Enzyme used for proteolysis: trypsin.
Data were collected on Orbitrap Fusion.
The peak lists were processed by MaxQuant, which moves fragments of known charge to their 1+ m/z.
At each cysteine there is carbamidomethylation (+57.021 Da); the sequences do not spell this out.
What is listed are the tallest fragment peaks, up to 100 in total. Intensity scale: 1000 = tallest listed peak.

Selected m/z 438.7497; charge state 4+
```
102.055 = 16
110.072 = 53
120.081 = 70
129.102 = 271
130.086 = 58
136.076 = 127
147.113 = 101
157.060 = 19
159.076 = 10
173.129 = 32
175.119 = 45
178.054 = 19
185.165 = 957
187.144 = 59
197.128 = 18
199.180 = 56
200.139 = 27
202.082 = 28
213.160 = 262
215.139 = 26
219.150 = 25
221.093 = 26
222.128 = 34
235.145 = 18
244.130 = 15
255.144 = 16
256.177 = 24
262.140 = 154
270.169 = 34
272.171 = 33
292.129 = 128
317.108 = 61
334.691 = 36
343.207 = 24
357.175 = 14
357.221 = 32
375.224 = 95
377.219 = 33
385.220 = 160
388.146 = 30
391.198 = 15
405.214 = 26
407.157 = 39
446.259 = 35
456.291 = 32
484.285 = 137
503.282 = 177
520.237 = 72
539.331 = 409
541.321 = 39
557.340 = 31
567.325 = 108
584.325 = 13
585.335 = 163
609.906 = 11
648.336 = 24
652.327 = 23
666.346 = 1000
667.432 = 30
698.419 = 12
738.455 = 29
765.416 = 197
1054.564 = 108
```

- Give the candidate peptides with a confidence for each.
  RVEVTISNDAKPVAPR, 99%

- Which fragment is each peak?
  y1 +R	175.119
y2 +P	272.171
y3 +A	343.207
y5 +PV	539.331
y5++	270.169
y6 +K	667.432
y7 +A	738.455
y10 +SND	1054.564
y11++ +I	584.325
b2 +RV	256.177
b3 +E	385.220
b4 +V	484.285
b5 +T	585.335
b6 +I	698.419
y2-NH3	255.144
b2-NH3++	120.081
b5-H2O	567.325
a3	357.221
a4	456.291
a5	557.340
int SND	317.108
int SNDA	388.146
imm. E	102.055

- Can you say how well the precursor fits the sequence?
  The theoretical m/z is 438.7495, which gives an error of +0.4 ppm.

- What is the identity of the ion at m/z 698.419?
  The ion observed at m/z 698.419 is b6. It represents the first 6 residues (RVEVTI), charge 1+.

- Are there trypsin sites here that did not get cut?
  The missed-cleavage count is 1, with no cut after R1.

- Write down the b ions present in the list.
  b2, b3, b4, b5 and b6.